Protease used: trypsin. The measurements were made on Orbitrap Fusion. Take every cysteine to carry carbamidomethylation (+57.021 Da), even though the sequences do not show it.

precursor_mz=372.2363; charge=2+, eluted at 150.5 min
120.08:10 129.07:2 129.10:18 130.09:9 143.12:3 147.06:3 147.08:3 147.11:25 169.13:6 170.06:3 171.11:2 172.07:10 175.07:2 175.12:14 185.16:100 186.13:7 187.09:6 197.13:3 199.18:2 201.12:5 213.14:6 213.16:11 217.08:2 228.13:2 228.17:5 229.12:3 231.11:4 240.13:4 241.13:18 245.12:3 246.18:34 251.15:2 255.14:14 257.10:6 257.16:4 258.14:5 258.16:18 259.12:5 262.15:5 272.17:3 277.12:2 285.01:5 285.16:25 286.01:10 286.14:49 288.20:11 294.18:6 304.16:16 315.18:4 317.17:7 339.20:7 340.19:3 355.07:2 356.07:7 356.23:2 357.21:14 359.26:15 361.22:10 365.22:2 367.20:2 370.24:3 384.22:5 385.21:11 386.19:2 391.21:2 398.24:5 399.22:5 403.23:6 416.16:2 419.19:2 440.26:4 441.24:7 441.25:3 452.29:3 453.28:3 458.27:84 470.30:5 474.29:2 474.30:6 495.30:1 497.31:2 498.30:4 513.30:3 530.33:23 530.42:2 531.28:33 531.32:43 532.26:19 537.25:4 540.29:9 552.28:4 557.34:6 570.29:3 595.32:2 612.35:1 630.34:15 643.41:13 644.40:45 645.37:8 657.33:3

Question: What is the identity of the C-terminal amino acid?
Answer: The residue is lysine (K).

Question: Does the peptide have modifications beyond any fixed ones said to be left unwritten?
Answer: None.

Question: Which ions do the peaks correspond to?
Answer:
y1 147.11
y2 246.18
y3 359.26
y6 644.40
b2 171.11
b3 286.14
b4 385.21
b5 498.30
y1-H2O 129.10
y1-NH3 130.09
y2-H2O 228.17
b4-H2O 367.20
a2 143.12
a3 258.14
a4 357.21
a5 470.30
internal ADVL 399.22

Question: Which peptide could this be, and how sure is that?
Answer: VADVLVK
Chance of being right: 98%

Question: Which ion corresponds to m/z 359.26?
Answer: The annotation at m/z 359.26 is y3, which stands for the last 3 residues (LVK), charge 1+.

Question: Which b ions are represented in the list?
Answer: b2, b3, b4 and b5.

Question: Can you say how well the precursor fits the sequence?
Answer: m/z calculated: 372.2367. Resulting error: -1.1 ppm.